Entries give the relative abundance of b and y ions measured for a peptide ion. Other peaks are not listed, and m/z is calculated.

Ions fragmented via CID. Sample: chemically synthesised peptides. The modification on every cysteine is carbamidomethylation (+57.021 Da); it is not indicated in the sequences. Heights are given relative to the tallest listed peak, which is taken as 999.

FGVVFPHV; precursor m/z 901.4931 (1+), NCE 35
352.198 [999] = y3
784.414 [699] = b7
499.266 [200] = y4
598.335 [200] = y5
647.355 [100] = b6
697.403 [90] = y6
255.145 [60] = y2
550.302 [50] = b5
403.234 [30] = b4
754.425 [20] = y7
304.166 [10] = b3

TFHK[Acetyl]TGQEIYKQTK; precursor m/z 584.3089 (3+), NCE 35
751.902 [999] = y12^2
683.372 [509] = y11^2
667.377 [226] = y5
598.320 [207] = y10^2
547.796 [151] = y9^2
556.288 [151] = b4
386.182 [113] = b3
486.233 [94] = b8^2
780.461 [94] = y6
971.458 [94] = b8
390.734 [75] = y6^2
802.907 [75] = b13^2
455.256 [57] = y7^2
504.314 [57] = y4
909.504 [57] = y7
249.123 [38] = b2
357.682 [38] = b6^2
376.219 [38] = y3
519.285 [38] = y8^2
542.775 [38] = b9^2
657.336 [38] = b5
688.354 [38] = b11^2
334.192 [19] = y5^2
421.711 [19] = b7^2
624.306 [19] = b10^2
714.357 [19] = b6
825.436 [19] = y13^2
842.416 [19] = b7

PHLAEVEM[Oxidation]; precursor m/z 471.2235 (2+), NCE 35
647.351 [999] = b6
776.394 [719] = b7
548.283 [390] = b5
166.053 [350] = y1
295.096 [350] = y2
394.164 [250] = y3
235.119 [100] = b2
419.240 [100] = b4
324.179 [50] = b6^2
348.203 [50] = b3
523.207 [50] = y4
594.244 [50] = y5
388.701 [40] = b7^2
707.328 [30] = y6
422.697 [20] = y7^2

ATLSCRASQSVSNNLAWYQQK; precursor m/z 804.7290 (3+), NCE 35
795.389 [999] = b15^2
823.410 [849] = y6
752.373 [639] = y5
566.293 [549] = y4
923.947 [450] = b17^2
1005.479 [330] = b18^2
830.907 [270] = b16^2
1133.537 [220] = b20^2
719.360 [210] = y12^2
738.847 [210] = b14^2
1251.612 [200] = y10
1069.508 [180] = b19^2
936.494 [170] = y7
783.389 [140] = y13^2
1161.568 [120] = b11
403.230 [110] = y3
626.309 [100] = y10^2
975.468 [100] = b9
760.377 [80] = b7
581.288 [70] = b11^2
675.844 [60] = y11^2
681.825 [60] = b13^2
1050.537 [60] = y8
1062.500 [60] = b10
1064.005 [50] = y18^2
1164.580 [50] = y9
531.753 [40] = b10^2
624.804 [40] = b12^2
847.409 [40] = b8
1120.547 [40] = y19^2
275.171 [30] = y2
488.237 [30] = b9^2
689.340 [30] = b6
940.474 [30] = y16^2
1020.489 [30] = y17^2
373.208 [20] = b4
525.772 [20] = y8^2
533.239 [20] = b5
582.793 [20] = y9^2
826.905 [20] = y14^2
862.424 [20] = y15^2
1248.600 [20] = b12
1362.643 [20] = b13
376.690 [10] = y5^2
468.751 [10] = y7^2

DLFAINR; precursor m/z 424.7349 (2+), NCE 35
620.352 [999] = y5
473.283 [769] = y4
402.246 [699] = y3
376.187 [470] = b3
447.224 [400] = b4
229.118 [310] = b2
289.162 [220] = y2
310.679 [170] = y5^2
560.308 [150] = b5
175.119 [70] = y1
367.221 [30] = y6^2
674.351 [30] = b6

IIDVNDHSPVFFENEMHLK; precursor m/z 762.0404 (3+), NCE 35
1029.473 [999] = y17^2
922.425 [230] = y15^2
900.424 [160] = y7
1047.493 [150] = y8
971.959 [140] = y16^2
1069.504 [140] = b18^2
807.890 [110] = y13^2
597.784 [100] = y9^2
771.382 [100] = y6
1090.553 [100] = b10
865.404 [90] = y14^2
1012.962 [90] = b17^2
1237.621 [80] = b11
524.250 [70] = y8^2
1194.561 [70] = y9
528.296 [50] = y4
739.361 [50] = y12^2
342.202 [40] = b3
657.339 [40] = y5
894.432 [40] = b8
1086.015 [40] = y18^2
397.256 [30] = y3
619.314 [30] = b11^2
670.341 [30] = b6
692.848 [30] = b12^2
878.912 [30] = b15^2
227.175 [20] = b2
260.197 [20] = y2
441.271 [20] = b4
647.318 [20] = y10^2
695.845 [20] = y11^2
944.433 [20] = b16^2
1384.690 [20] = b12
1390.682 [20] = y11

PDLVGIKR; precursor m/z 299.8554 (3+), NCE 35
400.753 [999] = y7^2
343.240 [300] = y6^2
473.319 [170] = y4
286.698 [130] = y5^2
213.087 [70] = b2
175.119 [60] = y1
237.163 [60] = y4^2
303.214 [60] = y2
482.261 [40] = b5
208.653 [30] = y3^2
326.171 [30] = b3
572.388 [30] = y5
416.298 [20] = y3

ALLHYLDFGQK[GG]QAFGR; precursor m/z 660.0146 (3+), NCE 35
576.799 [999] = y9^2
826.446 [529] = b7
578.305 [509] = y5
450.246 [350] = y4
598.335 [350] = b5
772.386 [270] = y12^2
379.209 [220] = y3
410.725 [210] = y6^2
820.442 [190] = y6
840.916 [170] = y13^2
973.514 [170] = b8
711.419 [140] = b6
503.265 [130] = y8^2
700.870 [130] = b11^2
1158.594 [130] = b10
579.801 [120] = b10^2
873.952 [110] = b14^2
897.458 [100] = y14^2
232.140 [80] = y2
435.271 [80] = b4
690.855 [80] = y11^2
1030.536 [80] = b9
764.899 [60] = b12^2
800.418 [60] = b13^2
634.313 [50] = y10^2
948.501 [50] = y7
1005.522 [40] = y8
474.754 [30] = y7^2
902.462 [30] = b15^2
298.213 [20] = b3
487.261 [20] = b8^2
515.771 [20] = b9^2
299.671 [10] = b5^2
413.727 [10] = b7^2
1152.591 [10] = y9

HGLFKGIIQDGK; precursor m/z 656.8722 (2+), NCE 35
730.409 [999] = y7
588.343 [868] = y11^2
1109.610 [841] = b10
1005.573 [683] = y9
555.309 [526] = b10^2
583.335 [526] = b5
866.525 [526] = b8
858.504 [421] = y8
1118.657 [421] = y10
455.240 [394] = b4
560.304 [394] = y5
308.172 [315] = b3
753.441 [315] = b7
447.220 [263] = y4
640.357 [263] = b6
994.583 [263] = b9
204.134 [237] = y2
429.756 [210] = y8^2
1175.678 [210] = y11
195.088 [184] = b2
319.161 [184] = y3
365.708 [184] = y7^2
1166.632 [158] = b11
497.795 [105] = b9^2
673.388 [79] = y6
503.290 [53] = y9^2
559.832 [53] = y10^2